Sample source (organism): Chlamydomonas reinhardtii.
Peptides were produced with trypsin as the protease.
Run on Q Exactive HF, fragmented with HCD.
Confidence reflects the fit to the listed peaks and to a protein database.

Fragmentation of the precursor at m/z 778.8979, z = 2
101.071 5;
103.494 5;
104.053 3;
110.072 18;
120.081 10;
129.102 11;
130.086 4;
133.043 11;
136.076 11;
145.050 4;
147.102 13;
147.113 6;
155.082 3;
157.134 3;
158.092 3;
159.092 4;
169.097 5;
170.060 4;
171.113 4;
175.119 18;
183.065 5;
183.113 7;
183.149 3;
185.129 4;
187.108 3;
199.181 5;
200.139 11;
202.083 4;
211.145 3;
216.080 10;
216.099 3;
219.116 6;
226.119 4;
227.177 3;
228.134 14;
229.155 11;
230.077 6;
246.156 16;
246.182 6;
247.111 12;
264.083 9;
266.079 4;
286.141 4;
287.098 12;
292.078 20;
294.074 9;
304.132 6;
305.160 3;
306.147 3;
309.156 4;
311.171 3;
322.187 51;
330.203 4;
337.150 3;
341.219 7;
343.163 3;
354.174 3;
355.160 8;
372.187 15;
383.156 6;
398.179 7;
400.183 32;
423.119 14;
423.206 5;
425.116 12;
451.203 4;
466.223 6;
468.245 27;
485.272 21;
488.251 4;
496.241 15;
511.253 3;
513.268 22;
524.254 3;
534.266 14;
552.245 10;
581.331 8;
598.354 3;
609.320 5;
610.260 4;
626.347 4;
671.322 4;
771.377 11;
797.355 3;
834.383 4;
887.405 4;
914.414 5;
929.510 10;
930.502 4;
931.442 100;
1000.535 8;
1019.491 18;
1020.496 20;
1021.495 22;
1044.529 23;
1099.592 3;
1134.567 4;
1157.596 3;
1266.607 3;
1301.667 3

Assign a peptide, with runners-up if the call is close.
#1 IGDNIIPYHPDFR (very strong, 99%)

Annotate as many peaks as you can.
175.119: y1, 322.187: y2, 534.266: y4, 671.322: y5, 834.383: y6, 931.442: y7, 466.223: y7 2+, 1044.529: y8, 1157.596: y9, 171.113: b2, 286.141: b3, 400.183: b4, 513.268: b5, 626.347: b6, 158.092: y1-NH3, 305.160: y2-NH3, 914.414: y7-NH3, 383.156: b4-NH3, 496.241: b5-NH3, 609.320: b6-NH3, 372.187: a4, 485.272: a5, 598.354: a6, 287.098: internal GDN, 341.219: internal NII, 343.163: internal DNI, 610.260: internal PYHPD, 110.072: immonium H, 120.081: immonium F, 136.076: immonium Y

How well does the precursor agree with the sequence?
The computed m/z is 778.8964; the error is therefore +1.9 ppm.

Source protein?
Uncharacterized protein (CHLRE_09g392282v5, A0A2K3DE97), residues 3196 to 3208.

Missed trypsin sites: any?
There are none.